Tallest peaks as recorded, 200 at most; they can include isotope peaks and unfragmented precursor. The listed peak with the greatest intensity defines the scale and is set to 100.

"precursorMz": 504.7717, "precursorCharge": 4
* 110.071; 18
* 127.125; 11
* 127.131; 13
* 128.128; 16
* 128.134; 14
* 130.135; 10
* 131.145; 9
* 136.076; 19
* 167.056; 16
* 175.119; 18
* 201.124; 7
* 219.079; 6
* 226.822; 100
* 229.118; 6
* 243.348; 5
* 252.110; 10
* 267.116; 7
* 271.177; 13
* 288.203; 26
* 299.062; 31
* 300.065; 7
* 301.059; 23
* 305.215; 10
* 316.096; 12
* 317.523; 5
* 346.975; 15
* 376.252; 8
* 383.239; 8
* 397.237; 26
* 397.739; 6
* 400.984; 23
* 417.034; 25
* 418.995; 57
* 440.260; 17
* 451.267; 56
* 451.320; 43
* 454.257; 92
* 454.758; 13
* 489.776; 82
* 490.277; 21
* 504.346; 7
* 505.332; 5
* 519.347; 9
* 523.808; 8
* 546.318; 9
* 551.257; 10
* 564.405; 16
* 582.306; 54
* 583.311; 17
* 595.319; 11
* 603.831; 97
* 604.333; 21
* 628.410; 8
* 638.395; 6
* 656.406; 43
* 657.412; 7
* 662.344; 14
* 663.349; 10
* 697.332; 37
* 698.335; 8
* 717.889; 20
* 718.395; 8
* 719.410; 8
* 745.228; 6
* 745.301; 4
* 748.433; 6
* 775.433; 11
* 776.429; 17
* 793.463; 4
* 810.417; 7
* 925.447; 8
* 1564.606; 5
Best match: (tmtpro)-ITHHNALDLDMYLR - 99%
Modifications: a TMTpro tag on the N-terminus
Molecular formula: C83[13C]7H143N23[15N]2O25S
Neutral mass: 2015.058 Da
Cleavage: one end was not made by the enzyme
Residues the ladder does not order: I1-T2
Marked peaks: y1 = 175.119, y2 = 288.203, y3 = 451.267, y4 = 582.306, y5 = 697.332, y6 = 810.417, y7 = 925.447, b2 = 519.347, b3 = 656.406, b4 = 793.463, b4++ = 397.237, b5++ = 454.257, b6++ = 489.776, b7++ = 546.318, b8++ = 603.831, b10++ = 717.889, y2-NH3 = 271.177, b3-H2O = 638.395, b8-NH3++ = 595.319, a3 = 628.410, internal-LD-CO = 201.124, internal-LD = 229.118, internal-HN = 252.110, Imm-H = 110.071, Imm-Y = 136.076, tag ion = 305.215, reporter ion = 127.125, reporter ion = 127.131, reporter ion = 128.128, reporter ion = 128.134, reporter ion = 130.135, reporter ion = 131.145, b4++ M+1 = 397.739, b5++ M+1 = 454.758, b6++ M+1 = 490.277, y4 M+1 = 583.311, b8++ M+1 = 604.333, b3 M+1 = 657.412, y5 M+1 = 698.335, b10++ M+1 = 718.395

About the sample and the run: The proteins were cleaved with trypsin. Measured on Orbitrap Fusion Lumos.